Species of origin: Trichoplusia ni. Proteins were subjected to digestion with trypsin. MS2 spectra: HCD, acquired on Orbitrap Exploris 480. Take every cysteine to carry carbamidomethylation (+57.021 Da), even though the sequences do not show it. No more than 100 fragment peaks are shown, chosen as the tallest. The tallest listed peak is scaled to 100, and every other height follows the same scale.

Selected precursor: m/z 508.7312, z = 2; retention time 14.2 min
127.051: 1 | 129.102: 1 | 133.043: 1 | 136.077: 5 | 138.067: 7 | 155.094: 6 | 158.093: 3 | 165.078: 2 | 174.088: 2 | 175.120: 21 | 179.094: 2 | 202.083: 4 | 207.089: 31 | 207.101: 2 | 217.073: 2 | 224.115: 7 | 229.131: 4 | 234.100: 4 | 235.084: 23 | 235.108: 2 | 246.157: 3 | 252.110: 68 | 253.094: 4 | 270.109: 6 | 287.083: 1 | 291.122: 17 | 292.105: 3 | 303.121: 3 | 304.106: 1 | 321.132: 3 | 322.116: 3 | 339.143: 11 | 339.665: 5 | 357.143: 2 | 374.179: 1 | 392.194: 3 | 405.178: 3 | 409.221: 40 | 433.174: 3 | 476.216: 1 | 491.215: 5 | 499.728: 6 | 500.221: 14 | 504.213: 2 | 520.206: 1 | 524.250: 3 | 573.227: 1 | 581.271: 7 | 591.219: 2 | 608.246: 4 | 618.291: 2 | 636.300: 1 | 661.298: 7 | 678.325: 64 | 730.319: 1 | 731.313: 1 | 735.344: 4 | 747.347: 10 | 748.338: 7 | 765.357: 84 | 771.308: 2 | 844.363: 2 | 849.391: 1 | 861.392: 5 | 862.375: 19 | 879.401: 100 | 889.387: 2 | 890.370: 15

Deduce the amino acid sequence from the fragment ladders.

The precursor m/z of 508.7312 at charge 2+ translates to a neutral mass of 1015.448 Da.

y series | from C-terminus | start H2O + H+ (19.018):
y1 175.120: +156.102 = R
y2 246.157: +71.037 = A
y3 409.221: +163.064 = Y
y4 524.250: +115.029 = D
y5 581.271: +57.021 = G
y6 678.325: +97.054 = P
y7 765.357: +87.032 = S
y8 879.401: +114.044 = N
Delta mass, final y ion to intact peptide (MH+): 137.05 = H

b series, N-terminal residue first, counted from a proton (1.007):
b2 252.110: +251.103 = a mass that would fit H + N
b3 339.143: +87.033 = S
b 608.246: +269.103 = an unresolved gap
b 771.308: +163.062 = Y
From the last b ion to the whole peptide (MH+, less water): 227.14 = a mass that would fit A + R, or L/I + N, or Q + V

It matches HNSPGDYAR, which is 1015.447 Da by calculation.

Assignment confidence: secure, 99%
Fragment annotation: {"136.077": "immonium Y", "158.093": "y1-NH3", "174.088": "internal-NS-CO", "175.120": "y1", "202.083": "internal-NS", "224.115": "a2", "229.131": "y2-NH3", "234.100": "b2-H2O", "235.084": "b2-NH3", "235.108": "internal-YA", "246.157": "y2", "252.110": "b2", "270.109": "internal-PGD", "321.132": "b3-H2O", "322.116": "b3-NH3", "339.143": "b3", "339.665": "y6²⁺", "357.143": "internal-SPGD", "374.179": "y7-H2O²⁺", "392.194": "y3-NH3", "409.221": "y3", "433.174": "internal-PGDY", "499.728": "precursor-H2O²⁺", "500.221": "precursor-NH3²⁺", "504.213": "internal-PGDYA", "524.250": "y4", "581.271": "y5", "591.219": "b6-NH3", "608.246": "b6", "661.298": "y6-NH3", "678.325": "y6", "747.347": "y7-H2O", "765.357": "y7", "771.308": "b7", "861.392": "y8-H2O", "862.375": "y8-NH3", "879.401": "y8"}